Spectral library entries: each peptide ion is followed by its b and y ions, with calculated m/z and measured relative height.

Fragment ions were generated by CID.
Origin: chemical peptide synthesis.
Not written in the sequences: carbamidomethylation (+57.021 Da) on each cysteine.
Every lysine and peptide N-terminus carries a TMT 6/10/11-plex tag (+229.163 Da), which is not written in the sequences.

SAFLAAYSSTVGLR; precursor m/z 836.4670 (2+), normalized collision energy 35
288.203=0.020 <y2>
317.202=0.220 <b1>
345.224=0.060 <y3>
388.239=0.370 <b2>
444.293=0.060 <y4>
535.308=0.820 <b3>
545.341=0.060 <y5>
632.373=0.130 <y6>
648.392=0.770 <b4>
719.429=1.000 <b5>
790.466=0.670 <b6>
882.468=0.410 <y8>
953.529=0.870 <b7>
1024.542=0.930 <y10>
1040.561=0.130 <b8>
1127.593=0.030 <b9>
1137.626=0.500 <y11>
1228.641=0.040 <b10>
1284.695=0.330 <y12>
1327.710=0.020 <b11>
1355.732=0.240 <y13>
1384.731=0.090 <b12>
1497.815=0.100 <b13>

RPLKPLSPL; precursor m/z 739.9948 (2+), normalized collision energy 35
229.155=0.070 <y2>
316.187=0.040 <y3>
386.271=0.300 <b1>
477.337=0.420 <b4^2+>
483.324=0.020 <b2>
498.836=0.030 <y7^2+>
525.863=0.040 <b5^2+>
526.324=0.090 <y5>
547.363=0.020 <y8^2+>
582.405=0.470 <b6^2+>
596.408=0.080 <b3>
625.921=1.000 <b7^2+>
674.447=0.190 <b8^2+>
883.581=0.080 <y6>
953.666=0.210 <b4>
1093.718=0.580 <y8>
1163.803=0.060 <b6>
1250.835=0.150 <b7>

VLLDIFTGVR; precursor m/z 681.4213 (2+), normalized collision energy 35
329.239=0.240 <b1>
331.209=0.020 <y3>
432.257=0.030 <y4>
442.323=0.180 <b2>
555.407=0.130 <b3>
579.325=0.060 <y5>
670.434=0.890 <b4>
692.409=1.000 <y6>
783.518=0.190 <b5>
807.436=0.160 <y7>
920.520=0.180 <y8>
930.586=0.110 <b6>
1031.634=0.060 <b7>
1033.604=0.390 <y9>
1088.655=0.070 <b8>
1187.724=0.080 <b9>

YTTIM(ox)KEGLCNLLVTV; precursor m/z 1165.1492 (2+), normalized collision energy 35
393.234=0.010 <b1>
595.329=0.020 <b3>
708.413=0.030 <b4>
756.431=0.030 <b9^2+>
818.444=0.010 <y7>
836.446=0.030 <b10^2+>
855.448=0.020 <b5>
893.468=0.120 <b11^2+>
918.512=0.070 <y14^2+>
931.528=0.020 <y8>
950.010=0.420 <b12^2+>
988.550=0.020 <y9>
1006.552=0.650 <b13^2+>
1056.086=1.000 <b14^2+>
1106.610=0.440 <b15^2+>
1117.592=0.030 <y10>
1212.706=0.030 <b6>
1341.749=0.060 <b7>
1398.770=0.020 <b8>
1474.850=0.020 <y11>
1511.854=0.040 <b9>
1621.885=0.020 <y12>
1671.885=0.010 <b10>
1836.017=0.010 <y14>
1937.065=0.010 <y15>

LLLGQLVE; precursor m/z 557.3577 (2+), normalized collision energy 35
247.129=0.300 <y2>
343.254=0.100 <b1>
360.213=0.100 <y3>
456.338=0.300 <b2>
545.293=0.100 <y5>
569.422=0.100 <b3>
658.377=0.100 <y6>
754.502=0.300 <b5>
867.586=1.000 <b6>
966.655=0.400 <b7>

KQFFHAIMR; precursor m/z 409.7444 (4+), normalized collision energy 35
175.119=0.070 <y1>
245.644=0.020 <y4^2+>
294.218=0.040 <b1^2+>
306.159=0.150 <y2>
307.830=0.020 <y7^3+>
314.173=0.140 <y5^2+>
350.517=0.010 <y8^3+>
358.247=0.180 <b2^2+>
382.899=0.980 <b5^3+>
387.708=0.060 <y6^2+>
419.243=0.310 <y3>
431.781=0.360 <b3^2+>
444.273=0.050 <b7^3+>
461.242=0.020 <y7^2+>
487.953=0.040 <b8^3+>
490.281=0.700 <y4>
505.315=1.000 <b4^2+>
525.271=0.010 <y8^2+>
573.845=0.220 <b5^2+>
609.363=0.070 <b6^2+>
627.340=0.100 <y5>
665.905=0.010 <b7^2+>

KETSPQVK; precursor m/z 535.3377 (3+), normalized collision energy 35
188.642=0.023 <y1^2+>
294.218=0.093 <b1^2+>
350.731=0.279 <y4^2+>
358.739=0.558 <b2^2+>
376.276=0.628 <y1>
394.247=0.070 <y5^2+>
409.263=0.582 <b3^2+>
444.771=0.093 <y6^2+>
452.779=0.884 <b4^2+>
475.344=0.604 <y2>
501.305=0.070 <b5^2+>
509.293=0.116 <y7^2+>
565.335=0.488 <b6^2+>
587.428=0.093 <b1>
603.403=0.233 <y3>
614.869=0.256 <b7^2+>
700.456=1.000 <y4>
716.471=0.326 <b2>
787.488=0.256 <y5>
817.518=0.070 <b3>
888.535=0.186 <y6>
904.550=0.209 <b4>
1017.578=0.047 <y7>
1129.662=0.047 <b6>
1228.730=0.047 <b7>

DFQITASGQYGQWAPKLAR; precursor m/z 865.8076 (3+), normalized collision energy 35
345.197=0.280 <b1>
359.240=0.050 <y3>
407.279=0.140 <y5^2+>
442.798=0.120 <y6^2+>
492.266=0.190 <b2>
535.837=0.180 <y7^2+>
599.867=0.090 <y8^2+>
620.324=0.800 <b3>
628.377=0.140 <y9^2+>
709.909=0.190 <y10^2+>
716.498=0.070 <y4>
733.408=0.570 <b4>
773.938=0.090 <y11^2+>
802.449=0.330 <y12^2+>
813.551=1.000 <y5>
834.456=0.740 <b5>
845.965=0.430 <y13^2+>
881.484=0.190 <y14^2+>
884.588=0.580 <y6>
905.493=0.380 <b6>
932.007=0.640 <y15^2+>
988.549=0.330 <y16^2+>
992.525=0.240 <b7>
1049.547=0.150 <b8>
1052.579=0.220 <y17^2+>
1070.667=0.500 <y7>
1119.091=0.150 <b16^2+>
1126.113=0.470 <y18^2+>
1175.633=0.180 <b17^2+>
1177.605=0.350 <b9>
1198.726=0.120 <y8>
1211.152=0.530 <b18^2+>
1255.747=0.390 <y9>
1340.668=0.120 <b10>
1397.690=0.060 <b11>
1418.811=0.150 <y10>
1525.748=0.110 <b12>
1546.869=0.020 <y11>
1603.891=0.050 <y12>
1690.923=0.040 <y13>
1711.828=0.030 <b13>
1761.960=0.030 <y14>
1782.865=0.060 <b14>
1863.007=0.020 <y15>

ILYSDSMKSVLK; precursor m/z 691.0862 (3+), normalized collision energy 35
343.254=0.163 <b1>
376.276=0.143 <y1>
456.338=0.122 <b2>
489.360=0.153 <y2>
516.863=0.082 <y5^2+>
582.383=0.041 <y6^2+>
588.428=0.051 <y3>
619.402=0.082 <b3>
625.899=1.000 <y7^2+>
675.460=0.173 <y4>
683.412=0.031 <y8^2+>
698.899=0.082 <b8^2+>
706.434=0.031 <b4>
726.928=0.143 <y9^2+>
742.415=0.133 <b9^2+>
791.949=0.194 <b10^2+>
808.460=0.367 <y10^2+>
821.461=0.602 <b5>
848.491=0.184 <b11^2+>
865.002=0.663 <y11^2+>
908.493=0.031 <b6>
1039.533=0.020 <b7>

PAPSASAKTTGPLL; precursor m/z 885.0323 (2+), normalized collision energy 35
327.223=0.010 <b1>
342.239=0.020 <y3>
398.260=0.580 <b2>
399.260=0.090 <y4>
495.313=0.010 <b3>
500.308=0.020 <y5>
582.345=0.070 <b4>
584.858=0.250 <b8^2+>
594.363=0.020 <y10^2+>
601.356=0.020 <y6>
635.382=0.390 <b9^2+>
653.382=0.110 <b5>
685.906=0.450 <b10^2+>
686.406=0.290 <y12^2+>
714.417=0.860 <b11^2+>
721.924=0.030 <y13^2+>
740.414=0.170 <b6>
762.943=0.130 <b12^2+>
811.451=0.220 <b7>
819.485=1.000 <b13^2+>
958.613=0.140 <y7>
1029.651=0.110 <y8>
1116.683=0.180 <y9>
1168.709=0.120 <b8>
1187.720=0.090 <y10>
1269.757=0.070 <b9>
1274.752=0.060 <y11>
1370.804=0.050 <b10>
1371.804=0.950 <y12>
1427.826=0.070 <b11>
1442.842=0.070 <y13>

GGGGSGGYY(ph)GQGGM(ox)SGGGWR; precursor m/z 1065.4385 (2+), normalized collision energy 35
344.213=0.090 <b2>
361.198=0.170 <y2>
401.235=0.240 <b3>
418.220=0.090 <y3>
458.256=0.450 <b4>
475.241=0.160 <y4>
532.263=0.420 <y5>
533.230=0.320 <y11^2+>
545.288=0.640 <b5>
602.310=0.790 <b6>
619.295=0.720 <y6>
654.745=0.110 <y12^2+>
659.331=0.320 <b7>
736.277=0.090 <y13^2+>
764.787=0.040 <y14^2+>
766.330=0.140 <y7>
793.298=0.280 <y15^2+>
822.394=0.630 <b8>
823.352=0.460 <y8>
836.814=0.370 <y16^2+>
880.373=0.600 <y9>
922.346=0.250 <y19^2+>
1008.432=1.000 <y10>
1122.445=0.190 <b10>
1250.504=0.760 <b11>
1307.526=0.150 <b12>
1308.483=0.260 <y12>
1364.547=0.470 <b13>
1471.546=0.180 <y13>
1511.582=0.370 <b14>
1528.568=0.360 <y14>
1585.589=0.300 <y15>
1598.614=0.030 <b15>
1655.636=0.100 <b16>
1672.621=0.200 <y16>
1712.657=0.130 <b17>
1729.642=0.020 <y17>
1769.679=0.040 <b18>
1786.664=0.070 <y18>
1843.685=0.110 <y19>
1955.758=0.310 <b19>

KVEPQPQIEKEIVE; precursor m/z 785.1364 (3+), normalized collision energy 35
294.218=0.071 <b1^2+>
343.752=0.048 <b2^2+>
408.273=0.572 <b3^2+>
456.800=0.095 <b4^2+>
488.282=0.048 <y6^2+>
520.829=1.000 <b5^2+>
569.355=0.119 <b6^2+>
587.428=0.191 <b1>
633.385=0.595 <b7^2+>
657.379=0.405 <y9^2+>
686.497=0.095 <b2>
689.927=0.238 <b8^2+>
721.409=0.119 <y10^2+>
754.448=0.310 <b9^2+>
769.935=0.119 <y11^2+>
815.539=0.357 <b3>
846.513=0.191 <y5>
883.991=0.048 <y13^2+>
912.592=0.048 <b4>
933.077=0.095 <b10^2+>
975.556=0.286 <y6>
997.598=0.191 <b11^2+>
1040.651=0.643 <b5>
1054.140=0.095 <b12^2+>
1088.640=0.214 <y7>
1103.674=0.048 <b13^2+>
1216.699=0.024 <y8>
1265.762=0.024 <b7>
1313.751=0.333 <y9>
1538.863=0.095 <y11>

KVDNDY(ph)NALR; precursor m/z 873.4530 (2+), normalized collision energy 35
288.203=0.020 <y2>
359.240=0.020 <y3>
473.283=0.020 <y4>
515.800=0.050 <b5^2+>
587.428=0.240 <b1>
637.315=0.030 <b6^2+>
686.497=0.150 <b2>
694.337=0.050 <b7^2+>
716.313=0.590 <y5>
729.855=0.100 <b8^2+>
786.397=0.150 <b9^2+>
801.523=1.000 <b3>
831.340=0.050 <y6>
915.566=0.050 <b4>
945.383=0.730 <y7>
1030.593=0.660 <b5>
1060.410=0.150 <y8>
1159.478=0.160 <y9>
1387.666=0.020 <b7>
1458.703=0.030 <b8>
1571.787=0.100 <b9>

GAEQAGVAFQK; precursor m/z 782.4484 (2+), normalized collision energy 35
287.192=0.120 <b1>
358.229=0.190 <b2>
376.276=0.450 <y1>
487.271=0.790 <b3>
504.334=0.480 <y2>
615.330=0.710 <b4>
651.403=0.630 <y3>
686.367=0.580 <b5>
722.440=1.000 <y4>
743.389=0.490 <b6>
821.508=0.190 <y5>
842.457=0.770 <b7>
878.530=0.830 <y6>
913.494=0.590 <b8>
949.567=0.590 <y7>
1060.562=0.560 <b9>
1077.625=0.560 <y8>
1188.621=0.400 <b10>
1206.668=0.320 <y9>
1277.705=0.090 <y10>